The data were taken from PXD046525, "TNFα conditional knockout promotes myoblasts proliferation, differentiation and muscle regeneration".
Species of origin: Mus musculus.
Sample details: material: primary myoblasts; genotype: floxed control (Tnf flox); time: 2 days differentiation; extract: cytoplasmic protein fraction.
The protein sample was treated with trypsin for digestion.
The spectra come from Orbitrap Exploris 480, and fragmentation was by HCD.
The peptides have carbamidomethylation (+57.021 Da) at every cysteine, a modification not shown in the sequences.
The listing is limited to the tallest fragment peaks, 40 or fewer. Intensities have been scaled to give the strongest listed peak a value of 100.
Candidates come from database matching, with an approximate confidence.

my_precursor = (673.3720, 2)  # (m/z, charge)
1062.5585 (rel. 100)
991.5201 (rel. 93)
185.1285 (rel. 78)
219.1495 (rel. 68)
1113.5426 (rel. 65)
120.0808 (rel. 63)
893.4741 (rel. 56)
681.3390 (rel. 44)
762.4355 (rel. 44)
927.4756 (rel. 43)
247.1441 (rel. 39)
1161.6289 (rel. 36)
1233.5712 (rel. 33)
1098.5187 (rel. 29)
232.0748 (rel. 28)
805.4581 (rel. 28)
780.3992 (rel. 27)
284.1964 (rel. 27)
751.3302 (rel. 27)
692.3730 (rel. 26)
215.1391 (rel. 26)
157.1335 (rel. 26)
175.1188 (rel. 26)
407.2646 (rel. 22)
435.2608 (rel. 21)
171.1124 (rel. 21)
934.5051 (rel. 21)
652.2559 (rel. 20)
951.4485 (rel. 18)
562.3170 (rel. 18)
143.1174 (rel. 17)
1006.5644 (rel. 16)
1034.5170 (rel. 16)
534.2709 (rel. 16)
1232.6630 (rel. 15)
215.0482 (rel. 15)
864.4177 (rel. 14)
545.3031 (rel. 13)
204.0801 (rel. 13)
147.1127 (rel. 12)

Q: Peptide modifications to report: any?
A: No modifications to list.

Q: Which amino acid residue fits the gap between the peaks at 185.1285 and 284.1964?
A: Peak-to-peak difference 99.0679; matches valine (V), residue mass 99.0684.

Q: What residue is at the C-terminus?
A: Arginine (R)

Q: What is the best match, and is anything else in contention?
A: IAVAGELFQLER
Confidence in the match: very likely, 90%

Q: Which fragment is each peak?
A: 175.1188 = y1, 545.3031 = y4, 692.3730 = y5, 805.4581 = y6, 934.5051 = y7, 991.5201 = y8, 1062.5585 = y9, 1161.6289 = y10, 1232.6630 = y11, 185.1285 = b2, 284.1964 = b3, 157.1335 = a2, 143.1174 = int. AV-CO, 171.1124 = int. AV, 120.0808 = immonium F

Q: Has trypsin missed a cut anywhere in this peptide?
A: It has none.

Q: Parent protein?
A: Growth arrest-specific protein 6 (Gas6, Q61592), residues 400 to 411.

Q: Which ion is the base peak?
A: Ion: y9. m/z: 1062.5585. Corresponds to the last 9 residues (AGELFQLER), charge 1+.

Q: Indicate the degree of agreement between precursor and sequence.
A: With a calculated m/z of 673.3774, the error comes to -7.9 ppm.